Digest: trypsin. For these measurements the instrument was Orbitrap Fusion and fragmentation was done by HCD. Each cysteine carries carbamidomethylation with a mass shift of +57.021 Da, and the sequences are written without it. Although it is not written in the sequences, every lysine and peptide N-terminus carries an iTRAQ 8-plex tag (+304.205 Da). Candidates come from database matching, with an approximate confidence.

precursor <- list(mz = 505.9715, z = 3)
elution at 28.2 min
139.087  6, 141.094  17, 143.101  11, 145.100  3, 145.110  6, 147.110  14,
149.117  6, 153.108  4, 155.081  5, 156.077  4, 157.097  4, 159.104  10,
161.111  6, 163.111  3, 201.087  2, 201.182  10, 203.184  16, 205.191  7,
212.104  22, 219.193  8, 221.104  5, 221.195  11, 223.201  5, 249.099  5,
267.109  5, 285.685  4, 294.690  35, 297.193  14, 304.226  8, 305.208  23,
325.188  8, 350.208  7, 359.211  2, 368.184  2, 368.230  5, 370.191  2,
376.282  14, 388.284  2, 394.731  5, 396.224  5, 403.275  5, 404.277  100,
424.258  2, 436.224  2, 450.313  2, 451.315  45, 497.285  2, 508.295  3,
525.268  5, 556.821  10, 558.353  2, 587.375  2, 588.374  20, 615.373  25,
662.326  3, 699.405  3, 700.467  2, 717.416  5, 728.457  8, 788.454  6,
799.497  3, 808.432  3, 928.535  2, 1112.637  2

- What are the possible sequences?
  1. VPGGLAEHK, 0.99

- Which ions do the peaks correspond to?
  404.28 = b1, 451.32 = y1, 294.69 = y2²⁺, 615.37 = b4, 212.10 = PGG internal, 588.37 = y2, 376.28 = a1, 556.82 = y8²⁺, 728.46 = b5, 325.19 = PGGL internal, 350.21 = y3-H2O²⁺, 788.45 = y4, 249.10 = EH-H2O internal, 155.08 = PG internal, 396.22 = PGGLA internal, 717.42 = y3, 394.73 = y4²⁺, 267.11 = EH internal, 699.41 = y3-H2O, 508.30 = y7²⁺, 799.50 = b6, 201.09 = AE internal, 700.47 = a5, 359.21 = y3²⁺, 928.54 = b7, 587.38 = a4, 558.35 = b3, 1112.64 = y8

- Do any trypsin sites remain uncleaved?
  No missed sites.

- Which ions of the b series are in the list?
  b1, b3, b4, b5, b6 and b7.

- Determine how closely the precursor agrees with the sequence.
  m/z (calc) = 505.9750; error = -6.8 ppm.

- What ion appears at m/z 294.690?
  The peak at m/z 294.690 is the ion y2²⁺, which here means the last 2 residues (HK), charge 2+.